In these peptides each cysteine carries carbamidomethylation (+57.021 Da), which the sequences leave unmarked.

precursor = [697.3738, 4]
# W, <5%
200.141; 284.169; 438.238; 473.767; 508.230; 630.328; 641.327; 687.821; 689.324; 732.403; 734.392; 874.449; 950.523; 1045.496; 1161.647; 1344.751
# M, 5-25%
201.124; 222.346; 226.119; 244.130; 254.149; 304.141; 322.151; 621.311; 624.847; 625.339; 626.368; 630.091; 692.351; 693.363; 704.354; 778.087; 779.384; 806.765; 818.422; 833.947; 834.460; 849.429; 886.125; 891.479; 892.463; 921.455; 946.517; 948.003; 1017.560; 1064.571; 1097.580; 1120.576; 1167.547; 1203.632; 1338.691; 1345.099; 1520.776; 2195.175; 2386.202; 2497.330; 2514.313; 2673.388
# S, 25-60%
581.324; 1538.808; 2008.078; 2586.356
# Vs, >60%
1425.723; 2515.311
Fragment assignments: 201.124 (b(2)), 226.119 (int(AGP)), 244.130 (int(DK)), 254.149 (b(3)-H2O), 284.169 (y(2)), 304.141 (int(PSH-H2O)), 322.151 (int(PSH)), 438.238 (y(4)), 473.767 (y(9)^2), 508.230 (int(PSHW)), 621.311 (int(PSHWL)), 624.847 (b(11)^2), 641.327 (y(12)^2), 693.363 (y(7)), 704.354 (y(14)-H2O^2), 779.384 (b(7)), 806.765 (y(22)^3), 833.947 (y(16)^2), 874.449 (b(8)-H2O), 891.479 (y(17)^2), 892.463 (b(8)), 946.517 (y(9)), 948.003 (y(18)^2), 1017.560 (y(10)), 1097.580 (y(20)^2), 1120.576 (b(10)), 1203.632 (b(23)^2), 1338.691 (y(13)), 1344.751 (b(12)-NH3), 1425.723 (y(14)), 1520.776 (y(15)-H2O), 1538.808 (y(15)), 2008.078 (y(19)), 2497.330 (y(23)-H2O), 2515.311 (y(23)), 2586.356 (y(24)), 2673.388 (y(25))
Peptide candidates:
#1 LSAPSHWLLDKLSGTYAPRPSAGPHK (99%)
Mods: none
Formula: C127H196N36O35
Error: -0.1 ppm
Explained intensity: 73%
Measured neutral mass: 2785.466 Da
Residues the ladder does not order: S5-H6, T15-Y16, P18-R19, P20-A22, H25-K26

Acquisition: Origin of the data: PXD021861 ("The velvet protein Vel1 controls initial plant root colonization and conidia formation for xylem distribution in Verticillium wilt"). Sample: Verticillium dahliae JR2. Recorded for this sample: strain: JR2; material: mycelium; medium: potato dextrose medium; time: 72 h growth; extract: GFP-Trap affinity pull-down. Proteins were proteolysed with trypsin. The instrument used was Q Exactive HF. The software merged each recognised isotope cluster into one peak at charge 1.